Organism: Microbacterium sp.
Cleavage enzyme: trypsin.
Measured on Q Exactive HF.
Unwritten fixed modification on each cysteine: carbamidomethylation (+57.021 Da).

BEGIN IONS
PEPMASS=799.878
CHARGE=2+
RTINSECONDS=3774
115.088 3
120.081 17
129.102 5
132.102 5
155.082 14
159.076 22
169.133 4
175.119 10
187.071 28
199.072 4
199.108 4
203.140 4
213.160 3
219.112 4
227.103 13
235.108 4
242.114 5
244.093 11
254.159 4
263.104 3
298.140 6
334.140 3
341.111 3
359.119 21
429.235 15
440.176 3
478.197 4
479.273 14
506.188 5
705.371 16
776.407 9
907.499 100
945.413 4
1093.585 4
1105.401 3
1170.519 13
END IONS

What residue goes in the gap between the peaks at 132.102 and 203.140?
A difference of 71.038 is observed; it matches alanine (A), residue mass 71.037.

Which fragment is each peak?
132.102 y1 +L, 203.140 y2 +A, 429.235 y4 +PE, 907.499 y8, 187.071 b2 +DA, 244.093 b3 +G, 359.119 b4 +D, 506.188 b5 +F, 945.413 b9, 1170.519 b11 +PQ, 341.111 b4-18, 159.076 a2, 478.197 a5, 199.108 int PE-28, 219.112 int FA, 227.103 int PE, 235.108 int DF-28, 263.104 int DF, 298.140 int PEA, 334.140 int DFA, 479.273 int PRPQ, 705.371 int PRPQPE, 120.081 immonium F

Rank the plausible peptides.
DAGDFADPRPQPEAL
Estimated confidence: 99%
Other candidates: none

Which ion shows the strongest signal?
Ion: y8. m/z: 907.499. Corresponds to the last 8 residues (PRPQPEAL), charge 1+.